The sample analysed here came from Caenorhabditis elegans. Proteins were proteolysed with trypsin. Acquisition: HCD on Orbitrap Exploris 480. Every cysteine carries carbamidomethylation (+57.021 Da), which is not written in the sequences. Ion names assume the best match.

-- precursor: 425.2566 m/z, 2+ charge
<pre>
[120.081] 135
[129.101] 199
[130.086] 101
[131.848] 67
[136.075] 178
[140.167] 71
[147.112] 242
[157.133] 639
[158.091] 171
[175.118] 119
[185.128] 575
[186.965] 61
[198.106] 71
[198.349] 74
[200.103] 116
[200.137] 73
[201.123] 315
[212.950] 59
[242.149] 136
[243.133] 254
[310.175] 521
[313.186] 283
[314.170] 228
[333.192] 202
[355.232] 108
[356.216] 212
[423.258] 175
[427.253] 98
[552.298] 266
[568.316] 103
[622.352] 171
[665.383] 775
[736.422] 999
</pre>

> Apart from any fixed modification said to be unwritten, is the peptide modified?
No reportable modification.

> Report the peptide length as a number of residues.
A total of 7 residues.

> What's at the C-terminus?
Residue: lysine (K).

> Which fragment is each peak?
129.101 = y1-H2O; 130.086 = y1-NH3; 136.075 = imm Y; 147.112 = y1; 157.133 = a2; 185.128 = b2; 243.133 = internal IE; 310.175 = y2; 314.170 = internal AIE; 333.192 = y5 2+; 356.216 = internal IEL; 423.258 = y3; 427.253 = b4; 552.298 = y4; 665.383 = y5; 736.422 = y6

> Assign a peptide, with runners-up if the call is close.
IAIELYK
ID confidence: secure

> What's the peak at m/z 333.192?
Peak at m/z 333.192, assigned y5 2+: the last 5 residues (IELYK), charge 2+.